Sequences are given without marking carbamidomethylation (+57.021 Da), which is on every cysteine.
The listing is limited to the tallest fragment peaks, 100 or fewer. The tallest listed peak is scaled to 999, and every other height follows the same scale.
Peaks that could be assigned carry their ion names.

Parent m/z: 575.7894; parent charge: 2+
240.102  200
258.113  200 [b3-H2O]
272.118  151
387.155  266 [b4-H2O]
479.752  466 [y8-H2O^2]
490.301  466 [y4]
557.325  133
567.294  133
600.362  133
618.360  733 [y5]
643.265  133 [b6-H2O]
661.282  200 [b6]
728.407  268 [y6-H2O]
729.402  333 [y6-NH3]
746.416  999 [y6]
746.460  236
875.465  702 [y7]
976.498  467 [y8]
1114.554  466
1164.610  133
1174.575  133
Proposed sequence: SSTEQQTTIR
Estimated confidence: 0.99
Runners-up: nothing close
Calculated mass: 1149.5626 Da; Precursor error: +1.4 ppm; Backbone bonds with an ion: 5 of 9; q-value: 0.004; Observed mass: 1149.564 Da; Specificity: one end was not made by the enzyme

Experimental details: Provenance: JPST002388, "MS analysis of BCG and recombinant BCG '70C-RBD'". Recorded for this sample: organism: Mycobacterium bovis BCG; medium: Sauton medium; extract: SDS-PAGE gel band, in-gel trypsin digest. Enzyme used for proteolysis: trypsin. Acquired on TripleTOF 5600.